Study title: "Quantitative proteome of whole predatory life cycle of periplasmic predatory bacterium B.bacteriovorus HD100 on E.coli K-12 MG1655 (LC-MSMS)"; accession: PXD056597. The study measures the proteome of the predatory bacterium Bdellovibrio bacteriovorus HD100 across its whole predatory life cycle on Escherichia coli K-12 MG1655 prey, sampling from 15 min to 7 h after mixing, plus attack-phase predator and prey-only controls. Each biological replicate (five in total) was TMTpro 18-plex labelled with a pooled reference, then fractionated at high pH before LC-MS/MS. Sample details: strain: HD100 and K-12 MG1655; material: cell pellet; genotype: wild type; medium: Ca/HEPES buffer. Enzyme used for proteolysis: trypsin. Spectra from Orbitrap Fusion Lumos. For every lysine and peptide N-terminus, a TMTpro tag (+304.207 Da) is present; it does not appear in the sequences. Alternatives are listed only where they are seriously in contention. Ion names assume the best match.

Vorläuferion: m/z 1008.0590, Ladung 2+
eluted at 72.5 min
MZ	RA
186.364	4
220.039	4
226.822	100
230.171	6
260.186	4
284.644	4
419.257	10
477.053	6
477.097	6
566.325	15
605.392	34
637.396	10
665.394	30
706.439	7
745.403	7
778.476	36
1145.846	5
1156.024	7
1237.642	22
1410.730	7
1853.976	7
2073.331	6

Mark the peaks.
419.257 b1; 566.325 b2; 605.392 y3; 637.396 a3; 665.394 b3; 706.439 y4; 778.476 b4; 1237.642 y9; 1410.730 b10

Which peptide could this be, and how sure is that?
{"NFVIPSESMTPGK": "99%"}

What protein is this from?
Probable short-chain dehydrogenase (Bd3130, Q6MIM4), residues 199 to 211.